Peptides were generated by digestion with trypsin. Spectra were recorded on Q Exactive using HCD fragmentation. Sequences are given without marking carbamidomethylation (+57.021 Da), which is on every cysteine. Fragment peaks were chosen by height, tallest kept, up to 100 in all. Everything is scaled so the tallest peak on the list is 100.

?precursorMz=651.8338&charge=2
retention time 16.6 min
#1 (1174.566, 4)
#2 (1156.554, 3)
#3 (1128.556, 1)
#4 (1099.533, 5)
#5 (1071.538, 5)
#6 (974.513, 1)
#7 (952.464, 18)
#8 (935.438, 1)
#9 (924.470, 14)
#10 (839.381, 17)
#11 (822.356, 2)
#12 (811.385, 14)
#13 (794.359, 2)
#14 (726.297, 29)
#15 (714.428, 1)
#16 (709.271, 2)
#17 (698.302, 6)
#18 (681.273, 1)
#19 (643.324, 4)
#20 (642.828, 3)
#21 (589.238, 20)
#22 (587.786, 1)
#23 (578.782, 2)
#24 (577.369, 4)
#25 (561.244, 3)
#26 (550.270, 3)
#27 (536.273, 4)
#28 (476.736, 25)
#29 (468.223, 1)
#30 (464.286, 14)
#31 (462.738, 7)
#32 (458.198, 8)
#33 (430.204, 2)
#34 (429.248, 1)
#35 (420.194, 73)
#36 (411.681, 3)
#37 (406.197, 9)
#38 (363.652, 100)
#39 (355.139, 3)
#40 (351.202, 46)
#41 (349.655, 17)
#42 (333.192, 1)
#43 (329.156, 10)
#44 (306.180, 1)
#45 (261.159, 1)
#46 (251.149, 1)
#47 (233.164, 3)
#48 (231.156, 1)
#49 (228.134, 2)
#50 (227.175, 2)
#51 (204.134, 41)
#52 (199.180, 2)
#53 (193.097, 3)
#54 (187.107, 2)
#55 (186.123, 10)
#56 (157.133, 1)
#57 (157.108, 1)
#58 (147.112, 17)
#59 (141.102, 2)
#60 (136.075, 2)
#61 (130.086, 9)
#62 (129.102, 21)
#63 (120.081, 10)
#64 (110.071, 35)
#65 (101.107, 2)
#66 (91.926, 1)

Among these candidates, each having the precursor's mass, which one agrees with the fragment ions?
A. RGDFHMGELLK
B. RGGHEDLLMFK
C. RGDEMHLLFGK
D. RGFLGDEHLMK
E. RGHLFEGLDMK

Answer: C
How many b and y ions does each candidate match? 5 for A, 3 for B, 20 for C, 3 for D and 7 for E.

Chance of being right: 99%
Labelled peaks:
y(1) 147.112
y(2) 204.134
y(3) 351.202
y(4) 464.286
y(5) 577.369
y(6) 714.428
y(8) 974.513
b(3) 329.156
b(4) 458.198
b(5) 589.238
b(6) 726.297
b(6)^2+ 363.652
b(7) 839.381
b(7)^2+ 420.194
b(8) 952.464
b(8)^2+ 476.736
b(9) 1099.533
b(9)^2+ 550.270
b(10) 1156.554
b(10)^2+ 578.782
y(1)-18 129.102
y(1)-17 130.086
y(2)-18 186.123
y(2)-17 187.107
y(3)-18 333.192
y(9)-18^2+ 536.273
y(10)-18 1128.556
b(6)-17 709.271
b(6)-17^2+ 355.139
b(7)-17 822.356
b(7)-17^2+ 411.681
b(8)-17 935.438
b(8)-17^2+ 468.223
a(4) 430.204
a(5) 561.244
a(6) 698.302
a(7) 811.385
a(8) 924.470
a(9) 1071.538
parent-18^2+ 642.828
parent-17^2+ 643.324
internal-LL-28 199.180
internal-LL 227.175
internal-LF-28 233.164
internal-HL 251.149
internal-LF 261.159
imm K 101.107
imm H 110.071
imm F 120.081